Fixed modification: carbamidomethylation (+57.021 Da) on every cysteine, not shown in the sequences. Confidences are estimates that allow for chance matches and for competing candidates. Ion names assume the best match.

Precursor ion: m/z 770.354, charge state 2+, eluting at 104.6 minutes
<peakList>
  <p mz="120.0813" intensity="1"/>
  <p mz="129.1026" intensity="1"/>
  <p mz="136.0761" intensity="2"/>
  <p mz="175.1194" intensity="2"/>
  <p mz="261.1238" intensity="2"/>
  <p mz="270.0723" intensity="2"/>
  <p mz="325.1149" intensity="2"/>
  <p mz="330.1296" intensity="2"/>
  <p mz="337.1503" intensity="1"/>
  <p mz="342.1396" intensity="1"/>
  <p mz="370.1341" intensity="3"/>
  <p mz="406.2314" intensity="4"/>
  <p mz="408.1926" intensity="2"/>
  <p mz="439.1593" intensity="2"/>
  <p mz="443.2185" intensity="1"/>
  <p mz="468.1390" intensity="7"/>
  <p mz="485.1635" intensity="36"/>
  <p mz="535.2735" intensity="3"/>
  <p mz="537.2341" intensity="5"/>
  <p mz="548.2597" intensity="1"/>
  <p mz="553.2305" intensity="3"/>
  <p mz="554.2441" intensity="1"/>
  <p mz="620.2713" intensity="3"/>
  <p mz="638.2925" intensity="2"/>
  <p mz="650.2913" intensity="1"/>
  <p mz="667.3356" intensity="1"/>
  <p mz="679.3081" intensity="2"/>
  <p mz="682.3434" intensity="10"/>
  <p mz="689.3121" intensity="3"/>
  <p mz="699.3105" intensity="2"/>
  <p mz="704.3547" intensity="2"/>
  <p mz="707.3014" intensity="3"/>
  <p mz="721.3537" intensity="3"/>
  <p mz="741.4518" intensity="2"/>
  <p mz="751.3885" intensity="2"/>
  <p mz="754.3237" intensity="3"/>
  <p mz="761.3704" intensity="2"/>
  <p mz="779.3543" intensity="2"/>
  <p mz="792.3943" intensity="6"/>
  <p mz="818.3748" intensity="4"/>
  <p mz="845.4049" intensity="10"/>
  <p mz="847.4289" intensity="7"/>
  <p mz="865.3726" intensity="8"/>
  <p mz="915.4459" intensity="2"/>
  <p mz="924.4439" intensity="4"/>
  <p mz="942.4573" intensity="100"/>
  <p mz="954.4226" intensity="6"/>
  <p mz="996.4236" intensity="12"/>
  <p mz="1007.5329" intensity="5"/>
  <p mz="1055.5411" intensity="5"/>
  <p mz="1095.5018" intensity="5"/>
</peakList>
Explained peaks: 120.0813 [imm. F], 129.1026 [y1-H2O], 136.0761 [imm. Y], 261.1238 [int(PY)], 342.1396 [a4], 370.1341 [b4], 406.2314 [y4], 408.1926 [int(PYF)], 468.1390 [b5-NH3], 485.1635 [b5], 535.2735 [y5], 537.2341 [int(PYFE)], 682.3434 [y6], 845.4049 [y7], 924.4439 [y8-H2O], 942.4573 [y8], 1055.5411 [y9]
Sequence: [Gln->pyro-Glu]-QSGNDIPYFETSAK (near certain, 99%)
Theoretical neutral mass: 1538.6889 Da
Share of listed intensity explained: 65%
Cleavages seen: 7 of 13
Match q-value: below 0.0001
Observed mass: 1538.693 Da
Residues the ladder does not order: Q1-N4, T11-K14

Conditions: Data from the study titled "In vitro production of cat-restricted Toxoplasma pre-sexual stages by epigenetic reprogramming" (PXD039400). The study covers Homo sapiens and Toxoplasma gondii RH. Sample details: strain: RH AP2XII-1 mAID / AP2XI-2 mAID; material: infected human foreskin fibroblast cells; genotype: AP2XII-1 and AP2XI-2 conditional double knockdown (auxin-inducible degron); treatment: indole-3-acetic acid (AP2 depletion); time: 48 h; medium: DMEM with 10% fetal bovine serum. The proteins underwent trypsin digestion. For these measurements the instrument was Q Exactive HF.